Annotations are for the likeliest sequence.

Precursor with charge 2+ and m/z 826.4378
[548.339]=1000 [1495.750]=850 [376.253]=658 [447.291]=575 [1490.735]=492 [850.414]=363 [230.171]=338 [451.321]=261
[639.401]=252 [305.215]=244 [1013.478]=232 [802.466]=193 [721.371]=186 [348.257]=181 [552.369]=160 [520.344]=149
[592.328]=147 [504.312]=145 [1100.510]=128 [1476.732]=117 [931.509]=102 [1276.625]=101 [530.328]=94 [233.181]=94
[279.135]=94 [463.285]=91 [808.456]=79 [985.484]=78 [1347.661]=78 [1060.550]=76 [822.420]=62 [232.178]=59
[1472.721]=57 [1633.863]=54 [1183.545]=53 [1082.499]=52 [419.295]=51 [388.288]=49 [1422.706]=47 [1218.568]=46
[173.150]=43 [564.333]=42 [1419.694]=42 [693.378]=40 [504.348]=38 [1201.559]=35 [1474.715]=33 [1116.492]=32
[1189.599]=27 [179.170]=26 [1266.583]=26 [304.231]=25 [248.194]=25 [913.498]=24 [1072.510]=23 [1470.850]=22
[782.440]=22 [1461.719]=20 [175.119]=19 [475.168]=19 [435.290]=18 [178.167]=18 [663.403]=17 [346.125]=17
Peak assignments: b1 376.253; b5 850.414; y1 451.321; y3 639.401; tag ion 305.215; b6 1013.478; y4 802.466; b4 721.371; a1 348.257; y2 552.369; b3 592.328; b7 1100.510; y5 931.509; y8 1276.625; b2 463.285; a6 985.484; y6 1060.550; a5 822.420; b8-H2O 1183.545; b7-H2O 1082.499; a3 564.333; a4 693.378; b8 1201.559; y7 1189.599; y5-H2O 913.498; a7 1072.510; int. SEEE 475.168; a2 435.290; int. SEE 346.125
Best candidate: [TMTpro]-ASEEEYSTK[TMTpro] - 0.99
Chemical formula: C59[13C]14H116N12[15N]4O26
Theoretical neutral mass: 1650.8598 Da
Precursor error: +0.8 ppm
Bonds covered: 8 of 8
Order taken from the database: none

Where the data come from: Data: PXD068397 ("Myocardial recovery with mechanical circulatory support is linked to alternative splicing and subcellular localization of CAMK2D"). Sampled organism(s): Homo sapiens. Protease for the digest: trypsin. The instrument was Q Exactive HF-X. Multiply charged fragments may be listed at their singly charged m/z, since the data were charge-deconvoluted.